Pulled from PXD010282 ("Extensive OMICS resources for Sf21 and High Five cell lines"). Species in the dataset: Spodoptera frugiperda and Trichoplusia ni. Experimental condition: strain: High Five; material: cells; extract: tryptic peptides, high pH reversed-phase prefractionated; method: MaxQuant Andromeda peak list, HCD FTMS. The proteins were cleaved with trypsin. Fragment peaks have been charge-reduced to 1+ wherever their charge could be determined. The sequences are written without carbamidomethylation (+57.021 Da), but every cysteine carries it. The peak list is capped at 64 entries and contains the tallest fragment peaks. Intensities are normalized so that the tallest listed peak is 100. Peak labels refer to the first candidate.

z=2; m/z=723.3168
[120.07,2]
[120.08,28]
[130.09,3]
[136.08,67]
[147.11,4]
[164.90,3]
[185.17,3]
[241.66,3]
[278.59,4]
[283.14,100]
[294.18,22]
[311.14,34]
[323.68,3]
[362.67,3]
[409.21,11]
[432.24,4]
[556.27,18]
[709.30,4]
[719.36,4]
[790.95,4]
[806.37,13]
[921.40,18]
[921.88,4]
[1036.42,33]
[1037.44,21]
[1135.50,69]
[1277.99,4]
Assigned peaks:
mz,ion
120.08,F immonium
130.09,y1-NH3
136.08,Y immonium
147.11,y1
283.14,a2
294.18,y2
311.14,b2
409.21,y3
556.27,y4
806.37,y6
921.40,y7
1036.42,y8
1037.44,b8
1135.50,y9
Suggested sequence: YFVN[Deamidated]DSYFDFK
Confidence in the match: 0.99
PTMs: deamidation on N4
Elemental formula: C71H88N12O21
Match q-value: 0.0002
Protein match: Serine protease K12H4.7 (LOC113496074, A0A7E5VRR0)
Protein positions: 69-79